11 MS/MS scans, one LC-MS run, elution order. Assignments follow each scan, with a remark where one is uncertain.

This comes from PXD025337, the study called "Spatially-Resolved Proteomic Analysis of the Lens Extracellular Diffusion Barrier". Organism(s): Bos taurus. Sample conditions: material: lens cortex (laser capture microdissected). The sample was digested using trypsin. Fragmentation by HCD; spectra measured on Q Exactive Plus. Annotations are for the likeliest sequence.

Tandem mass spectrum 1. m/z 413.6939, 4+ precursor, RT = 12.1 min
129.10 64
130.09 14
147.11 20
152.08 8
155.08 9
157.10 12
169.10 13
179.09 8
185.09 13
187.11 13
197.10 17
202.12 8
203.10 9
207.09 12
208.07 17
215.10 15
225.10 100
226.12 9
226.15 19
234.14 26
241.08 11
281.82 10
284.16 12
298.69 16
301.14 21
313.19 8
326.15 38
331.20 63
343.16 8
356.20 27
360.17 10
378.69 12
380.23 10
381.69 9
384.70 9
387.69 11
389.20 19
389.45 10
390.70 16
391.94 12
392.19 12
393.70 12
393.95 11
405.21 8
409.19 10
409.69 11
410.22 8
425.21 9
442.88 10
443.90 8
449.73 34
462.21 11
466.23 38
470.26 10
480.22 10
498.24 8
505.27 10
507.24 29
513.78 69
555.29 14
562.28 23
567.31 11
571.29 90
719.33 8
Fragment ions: y1 at 147.11; y2 at 234.14; y3 at 331.20; y5 at 555.29; y7 2+ at 390.70; y12 3+ at 442.88; y14 4+ at 391.94; b2 at 225.10; b3 at 326.15; b5 at 480.22; y1-H2O at 129.10; y1-NH3 at 130.09; y3-H2O at 313.19; y3-H2O 2+ at 157.10; y4-NH3 2+ at 226.12; y7-H2O 2+ at 381.69; y8-H3PO4 2+ at 425.21; b2-H2O at 207.09; b5-H2O at 462.21; a2 at 197.10; parent-H3PO4 4+ at 389.20; parent-H2O 4+ at 409.19; int(PGPK) at 380.23; parent-H3PO4 4+ 13C at 389.45; y14 4+ 13C at 392.19
Rank 1: SHTPGPKS[Phospho]PQSHPSK
Assignment confidence: confident, 98%
Close rivals: none
Residues the ladder does not order: P4-G5, P6-S8, P9-Q10, S11-H12

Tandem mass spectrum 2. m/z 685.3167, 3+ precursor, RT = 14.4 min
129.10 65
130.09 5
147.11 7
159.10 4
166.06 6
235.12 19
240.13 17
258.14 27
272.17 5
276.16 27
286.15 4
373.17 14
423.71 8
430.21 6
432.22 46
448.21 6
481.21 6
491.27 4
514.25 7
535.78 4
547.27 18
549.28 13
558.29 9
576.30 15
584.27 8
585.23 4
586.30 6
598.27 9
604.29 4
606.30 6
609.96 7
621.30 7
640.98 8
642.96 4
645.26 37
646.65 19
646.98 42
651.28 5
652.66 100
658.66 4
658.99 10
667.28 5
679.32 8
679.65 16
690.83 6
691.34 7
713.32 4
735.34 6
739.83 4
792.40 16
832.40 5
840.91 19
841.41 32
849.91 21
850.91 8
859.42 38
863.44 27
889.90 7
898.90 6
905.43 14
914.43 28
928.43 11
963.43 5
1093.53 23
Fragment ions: y1 at 147.11; y2 at 276.16; y4 at 448.21; y5 at 576.30; y8 at 859.42; y8 2+ at 430.21; y10 at 1093.53; y10 2+ at 547.27; y16 2+ at 898.90; y17 2+ at 963.43; b2 at 258.14; b3 at 373.17; b10 2+ at 598.27; b13 2+ at 739.83; b16 2+ at 889.90; y1-H2O at 129.10; y1-NH3 at 130.09; y5-H2O at 558.29; y8-H2O at 841.41; y15-H3PO4 2+ at 792.40; y16-H3PO4 2+ at 849.91; y17-H3PO4 2+ at 914.43; b2-H2O at 240.13; b8-H3PO4 at 863.44; b8-H3PO4 2+ at 432.22; b10-H3PO4 2+ at 549.28; b13-H3PO4 2+ at 690.83; b16-H3PO4 2+ at 840.91; b17-H3PO4 2+ at 905.43; parent-H3PO4 3+ at 652.66; parent-H2O 3+ at 679.32; parent-NH3 3+ at 679.65; int(PH) at 235.12; int(PADKGD) at 584.27; b13-H3PO4 2+ 13C at 691.34
Rank 1: KEDGRPPT[Phospho]PHPADKGDEK
Assignment confidence: probable, 95%
Close rivals: none
Residues the ladder does not order: G4-T8, P9-H10, P11-D13, G15-D16

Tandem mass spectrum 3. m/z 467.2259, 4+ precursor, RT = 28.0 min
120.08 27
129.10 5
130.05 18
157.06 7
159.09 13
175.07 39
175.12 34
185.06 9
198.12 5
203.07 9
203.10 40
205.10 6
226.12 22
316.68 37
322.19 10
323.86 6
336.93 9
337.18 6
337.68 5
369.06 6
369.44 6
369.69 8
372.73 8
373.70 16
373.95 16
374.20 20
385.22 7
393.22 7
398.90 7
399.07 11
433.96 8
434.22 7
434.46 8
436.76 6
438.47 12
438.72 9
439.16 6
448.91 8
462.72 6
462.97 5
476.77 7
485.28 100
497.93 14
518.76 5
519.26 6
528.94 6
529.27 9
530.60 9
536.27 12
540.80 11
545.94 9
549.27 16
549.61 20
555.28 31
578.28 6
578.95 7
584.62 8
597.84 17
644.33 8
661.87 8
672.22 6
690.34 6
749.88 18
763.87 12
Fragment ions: y1 at 175.12; y6 2+ at 372.73; y7 2+ at 436.76; y8 2+ at 485.28; y8 3+ at 323.86; y10 2+ at 597.84; y10 3+ at 398.90; y12 2+ at 661.87; y14 3+ at 536.27; y15 3+ at 555.28; b2 at 203.07; b7 at 672.22; y8-NH3 2+ at 476.77; y9-NH3 2+ at 540.80; b2-H2O at 185.06; a2 at 175.07; parent-H2O 4+ at 462.72; parent-NH3 4+ at 462.97; int(PQ-CO) at 198.12; int(FG) at 205.10; int(PQ) at 226.12; immonium F at 120.08
Rank 1: DSGDFGAPQPQVQSVRR with a sodium ion in place of a proton (+21.982 Da); the site is not settled
Assignment confidence: probable, 90%
Close rivals: none

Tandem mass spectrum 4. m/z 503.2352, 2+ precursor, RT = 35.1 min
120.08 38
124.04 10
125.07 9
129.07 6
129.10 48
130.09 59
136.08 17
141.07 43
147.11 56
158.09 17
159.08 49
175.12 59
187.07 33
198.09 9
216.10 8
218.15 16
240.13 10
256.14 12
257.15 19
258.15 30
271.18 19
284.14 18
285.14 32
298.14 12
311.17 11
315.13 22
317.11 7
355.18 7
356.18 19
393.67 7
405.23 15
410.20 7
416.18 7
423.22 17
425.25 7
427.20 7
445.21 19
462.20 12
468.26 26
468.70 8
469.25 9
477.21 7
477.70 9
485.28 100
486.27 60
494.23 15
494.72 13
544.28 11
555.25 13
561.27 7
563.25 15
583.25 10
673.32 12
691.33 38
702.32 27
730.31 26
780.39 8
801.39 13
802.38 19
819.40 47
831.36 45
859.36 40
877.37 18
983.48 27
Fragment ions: y1 at 147.11; y2 at 298.14; y3 at 445.21; y4 at 544.28; y6 at 819.40; y6 2+ at 410.20; b2 at 187.07; b3 at 315.13; b4 at 462.20; b5 at 561.27; b7 at 859.36; y1-H2O at 129.10; y1-NH3 at 130.09; y3-H2O at 427.20; y6-H2O at 801.39; y6-NH3 at 802.38; a2 at 159.08; a7 at 831.36; parent-H2O 2+ at 494.23; parent-NH3 2+ at 494.72; immonium F at 120.08
Rank 1: GEQFVFEK, carrying a sodium ion in place of a proton (+21.982 Da) at an undetermined site
Assignment confidence: probable, 90%
Close rivals: none

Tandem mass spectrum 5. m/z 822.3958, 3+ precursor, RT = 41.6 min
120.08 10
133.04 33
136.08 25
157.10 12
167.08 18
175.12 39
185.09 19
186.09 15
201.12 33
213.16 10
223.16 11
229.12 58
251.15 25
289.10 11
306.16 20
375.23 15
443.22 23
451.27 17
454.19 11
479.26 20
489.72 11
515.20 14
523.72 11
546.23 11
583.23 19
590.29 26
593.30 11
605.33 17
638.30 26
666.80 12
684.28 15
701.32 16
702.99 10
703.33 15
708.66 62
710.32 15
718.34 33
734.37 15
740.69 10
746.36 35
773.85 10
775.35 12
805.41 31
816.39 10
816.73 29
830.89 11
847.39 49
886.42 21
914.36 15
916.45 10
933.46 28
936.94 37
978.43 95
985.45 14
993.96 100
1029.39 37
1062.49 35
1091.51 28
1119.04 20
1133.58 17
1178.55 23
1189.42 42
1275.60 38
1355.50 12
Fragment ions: none
Rank 1: no peptide assigned

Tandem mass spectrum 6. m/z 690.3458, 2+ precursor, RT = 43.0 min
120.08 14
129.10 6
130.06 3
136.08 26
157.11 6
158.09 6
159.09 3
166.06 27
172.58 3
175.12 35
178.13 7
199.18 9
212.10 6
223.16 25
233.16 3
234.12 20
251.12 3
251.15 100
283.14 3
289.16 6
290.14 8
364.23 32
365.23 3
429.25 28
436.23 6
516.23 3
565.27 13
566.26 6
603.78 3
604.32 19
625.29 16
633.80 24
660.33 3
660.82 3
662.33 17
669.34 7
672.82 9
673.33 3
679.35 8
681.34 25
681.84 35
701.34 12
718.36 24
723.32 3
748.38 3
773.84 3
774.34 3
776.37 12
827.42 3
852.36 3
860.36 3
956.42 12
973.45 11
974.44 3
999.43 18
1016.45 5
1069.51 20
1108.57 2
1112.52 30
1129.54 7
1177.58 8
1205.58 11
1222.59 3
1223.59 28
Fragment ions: y1 at 175.12; y3 at 289.16; y4 at 436.23; y6 at 604.32; y7 at 718.36; y9 at 1016.45; y10 at 1129.54; y10 2+ at 565.27; y11 2+ at 633.80; b2 at 251.15; b3 at 364.23; b5 at 662.33; b6 at 776.37; b11 at 1205.58; y1-H2O at 157.11; y1-NH3 at 158.09; y7-NH3 at 701.34; y8-NH3 at 852.36; y9-NH3 at 999.43; y10-NH3 at 1112.52; y11-NH3 2+ at 625.29; b10-NH3 2+ at 566.26; a2 at 223.16; a6 at 748.38; a11 at 1177.58; parent-H2O 2+ at 681.34; parent-NH3 2+ at 681.84; int(NP) at 212.10; int(NPA) at 283.14; immonium F at 120.08
Rank 1: LHLFENPAFGGR, carrying a sodium ion in place of a proton (+21.982 Da) at an undetermined site
Assignment confidence: probable, 90%
Close rivals: none

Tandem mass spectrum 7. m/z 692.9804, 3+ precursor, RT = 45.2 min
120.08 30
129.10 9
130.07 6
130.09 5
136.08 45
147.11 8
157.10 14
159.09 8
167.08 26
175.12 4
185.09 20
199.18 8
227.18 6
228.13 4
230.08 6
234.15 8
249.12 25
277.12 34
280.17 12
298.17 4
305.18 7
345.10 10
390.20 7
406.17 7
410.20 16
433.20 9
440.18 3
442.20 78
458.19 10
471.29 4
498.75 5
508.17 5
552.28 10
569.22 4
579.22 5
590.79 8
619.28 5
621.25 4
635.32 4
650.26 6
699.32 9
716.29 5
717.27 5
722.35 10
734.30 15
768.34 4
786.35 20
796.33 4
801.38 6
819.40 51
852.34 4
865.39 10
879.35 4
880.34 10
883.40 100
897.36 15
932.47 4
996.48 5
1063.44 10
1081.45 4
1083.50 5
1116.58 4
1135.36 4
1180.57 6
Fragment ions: y1 at 147.11; y2 at 234.15; y3 at 305.18; y5 at 552.28; y7 at 786.35; y8 at 883.40; y8 2+ at 442.20; y9 at 996.48; y9 2+ at 498.75; y11 at 1180.57; y11 2+ at 590.79; b2 at 277.12; b3 at 390.20; b5 at 619.28; b6 at 734.30; b7 at 897.36; b9 at 1081.45; y1-H2O at 129.10; y1-NH3 at 130.09; y6-CH4SO at 635.32; y7-CH4SO at 722.35; y7-H2O at 768.34; y8-CH4SO at 819.40; y8-H2O at 865.39; y8-CH4SO 2+ at 410.20; y8-H2O 2+ at 433.20; b6-H2O at 716.29; b6-NH3 at 717.27; b7-H2O at 879.35; b7-NH3 at 880.34; b9-H2O at 1063.44; a2 at 249.12; int(PS-CO) at 157.10; int(PS-H2O) at 167.08; int(PS) at 185.09; int(LN) at 228.13; int(ND) at 230.08; int(PSL-H2O) at 280.17; int(PSL) at 298.17; int(NDD) at 345.10; int(GW[Trp->Kynurenin]AS) at 406.17; int(LNDD) at 458.19; int(NDDY) at 508.17; int(PSM[Oxidation]GW[Trp->Kynurenin]) at 579.22; int(PSM[Oxidation]GW[Trp->Kynurenin]A) at 650.26; immonium F at 120.08; immonium Y at 136.08; immonium W at 159.09
Rank 1: FELNDDYPSLPSM[Oxidation]GW[Trp->Kynurenin]ASK
Assignment confidence: probable, 90%
Close rivals: none
Residues the ladder does not order: F1-E2, N4-D5, P8-S9, S12-M13, G14-W15

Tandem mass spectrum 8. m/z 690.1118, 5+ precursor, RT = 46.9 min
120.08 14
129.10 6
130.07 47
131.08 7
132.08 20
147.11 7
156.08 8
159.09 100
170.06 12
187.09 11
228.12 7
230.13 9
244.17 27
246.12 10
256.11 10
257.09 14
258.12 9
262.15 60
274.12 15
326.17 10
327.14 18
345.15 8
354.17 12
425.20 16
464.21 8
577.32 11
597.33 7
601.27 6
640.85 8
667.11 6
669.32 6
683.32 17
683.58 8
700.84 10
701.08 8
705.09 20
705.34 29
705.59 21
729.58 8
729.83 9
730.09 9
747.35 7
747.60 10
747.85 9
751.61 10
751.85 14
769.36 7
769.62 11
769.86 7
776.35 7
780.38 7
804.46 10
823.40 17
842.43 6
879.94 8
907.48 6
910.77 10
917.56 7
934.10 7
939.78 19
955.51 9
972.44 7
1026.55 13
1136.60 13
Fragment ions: y2 at 262.15; y4 at 464.21; y5 at 601.27; y14 2+ at 823.40; y15 2+ at 879.94; y20 3+ at 780.38; y26 3+ at 972.44; b2 at 274.12; b3 at 345.15; b2-H2O at 256.11; b3-H2O at 327.14; a2 at 246.12; immonium F at 120.08; immonium W at 159.09
Rank 1: WSAWSGS[Phospho]AGHHSDQLLSFRPVLC[Carbamidomethyl]ANHSDSR picked at isotope +1
Assignment confidence: unlikely, 35%
Close rivals: WSAWSGSAGHHS[Phospho]DQLLSFRPVLC[Carbamidomethyl]ANHSDSR picked at isotope +1 [unlikely, 30%]; WSAWS[Phospho]GSAGHHSDQLLSFRPVLC[Carbamidomethyl]ANHSDSR picked at isotope +1 [unlikely, 20%]

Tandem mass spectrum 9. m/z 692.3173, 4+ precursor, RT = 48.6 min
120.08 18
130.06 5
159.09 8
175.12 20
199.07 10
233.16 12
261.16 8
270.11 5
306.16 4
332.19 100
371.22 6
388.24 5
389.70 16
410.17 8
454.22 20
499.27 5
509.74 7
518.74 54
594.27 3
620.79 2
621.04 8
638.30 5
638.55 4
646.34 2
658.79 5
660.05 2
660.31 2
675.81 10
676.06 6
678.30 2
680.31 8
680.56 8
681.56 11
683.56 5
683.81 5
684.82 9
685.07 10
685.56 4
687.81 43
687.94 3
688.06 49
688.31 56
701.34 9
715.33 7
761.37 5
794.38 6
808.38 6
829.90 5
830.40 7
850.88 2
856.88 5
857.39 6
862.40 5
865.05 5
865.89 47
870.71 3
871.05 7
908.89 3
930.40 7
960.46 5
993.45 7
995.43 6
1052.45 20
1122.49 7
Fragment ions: y1 at 175.12; y3 at 388.24; y5 2+ at 332.19; y6 2+ at 389.70; y7 2+ at 454.22; y8 2+ at 518.74; y16 2+ at 960.46; y3-NH3 at 371.22; y4-NH3 at 499.27; y5-NH3 at 646.34; y6-NH3 at 761.37; y8-H2O 2+ at 509.74; parent-H2O 4+ at 687.81; parent-NH3 4+ at 688.06; immonium F at 120.08; immonium W at 159.09; parent-NH3 4+ 13C at 688.31
Rank 1: S[Phospho]SAPAQGPAPASLTLWDEEDFQGRR
Assignment confidence: possible, 60%
Close rivals: SS[Phospho]APAQGPAPASLTLWDEEDFQGRR [unlikely, 25%]

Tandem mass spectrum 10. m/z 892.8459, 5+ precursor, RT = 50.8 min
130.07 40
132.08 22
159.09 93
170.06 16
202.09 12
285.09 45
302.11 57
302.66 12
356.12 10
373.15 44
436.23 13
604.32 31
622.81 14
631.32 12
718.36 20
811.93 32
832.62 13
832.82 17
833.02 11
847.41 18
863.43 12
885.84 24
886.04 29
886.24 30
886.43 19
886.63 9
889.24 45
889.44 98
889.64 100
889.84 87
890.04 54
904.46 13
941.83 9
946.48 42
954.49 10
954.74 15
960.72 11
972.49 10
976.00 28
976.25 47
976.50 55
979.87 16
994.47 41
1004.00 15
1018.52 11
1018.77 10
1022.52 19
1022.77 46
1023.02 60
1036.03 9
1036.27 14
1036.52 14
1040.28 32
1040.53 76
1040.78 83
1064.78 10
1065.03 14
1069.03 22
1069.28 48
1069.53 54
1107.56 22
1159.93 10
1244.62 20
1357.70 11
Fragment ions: y4 at 436.23; y6 at 604.32; y6 2+ at 302.66; y7 at 718.36; y8 at 847.41; y9 at 994.47; y10 at 1107.56; y11 at 1244.62; y11 2+ at 622.81; y12 at 1357.70; y14 2+ at 811.93; y17 2+ at 946.48; y17 3+ at 631.32; y18 2+ at 1004.00; y25 3+ at 941.83; b2 at 302.11; b3 at 373.15; parent-NH3 5+ at 889.24; immonium W at 159.09; parent-NH3 5+ 13C at 889.44; parent-NH3 5+ 13C2 at 889.64; parent-NH3 5+ 13C3 at 889.84
Rank 1: WDAWSNSHHSDSLLSLRPLHIDGPDHKLHLFENPAFGGR picked at isotope +1
Assignment confidence: probable, 85%
Close rivals: none
Residues the ladder does not order: W1-D2, W4-L14, S15-I21, G23-D25, H26-K27, P34-A35, F36-R39

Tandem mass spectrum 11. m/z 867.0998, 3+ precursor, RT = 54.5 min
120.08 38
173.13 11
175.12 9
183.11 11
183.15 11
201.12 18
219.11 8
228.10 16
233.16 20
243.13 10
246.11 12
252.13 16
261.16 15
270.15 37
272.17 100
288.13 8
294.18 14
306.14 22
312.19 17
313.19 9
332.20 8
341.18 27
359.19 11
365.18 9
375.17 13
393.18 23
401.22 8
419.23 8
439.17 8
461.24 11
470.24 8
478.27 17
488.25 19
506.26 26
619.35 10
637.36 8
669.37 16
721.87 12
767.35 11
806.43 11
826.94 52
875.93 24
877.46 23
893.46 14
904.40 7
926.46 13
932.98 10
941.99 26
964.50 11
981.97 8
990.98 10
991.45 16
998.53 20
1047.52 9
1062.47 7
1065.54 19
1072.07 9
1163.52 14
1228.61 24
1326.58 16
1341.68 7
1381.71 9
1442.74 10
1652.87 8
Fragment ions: y1 at 175.12; y2 at 272.17; y3 at 439.17; y7 at 767.35; y8 at 904.40; y10 at 1062.47; y11 at 1163.52; y12 at 1326.58; y16 2+ at 875.93; y17 2+ at 926.46; y18 2+ at 990.98; y19 2+ at 1047.52; b2 at 201.12; b4 at 359.19; b5 at 506.26; b6 at 619.35; y7-H3PO4 at 669.37; y8-H3PO4 at 806.43; y9-H3PO4 at 893.46; y10-H3PO4 at 964.50; y11-H3PO4 at 1065.54; y12-H3PO4 at 1228.61; y13-H3PO4 at 1341.68; y14-H3PO4 at 1442.74; y14-H3PO4 2+ at 721.87; y16-H3PO4 at 1652.87; y16-H3PO4 2+ at 826.94; y17-H3PO4 2+ at 877.46; y18-H3PO4 2+ at 941.99; y18-H2O 2+ at 981.97; y19-H3PO4 2+ at 998.53; b2-H2O at 183.11; b3-H2O at 270.15; b4-H2O at 341.18; b5-H2O at 488.25; a2 at 173.13; a5 at 478.27; int(AF) at 219.11; int(SSA-H2O) at 228.10; int(FI-CO) at 233.16; int(IE) at 243.13; int(SSA) at 246.11; int(FI) at 261.16; int(TPI-H2O) at 294.18; int(SAF) at 306.14; int(TPI) at 312.19; int(AFI) at 332.20; int(SSAF) at 393.18; int(SAFI) at 419.23; int(AFIE) at 461.24; immonium F at 120.08
Rank 1: LSSAFIETPITLYTASHGASLS[Phospho]PR
Assignment confidence: probable, 95%
Close rivals: none
Residues the ladder does not order: L1-S2, S3-A4, P9-L12, A15-S16, G18-L21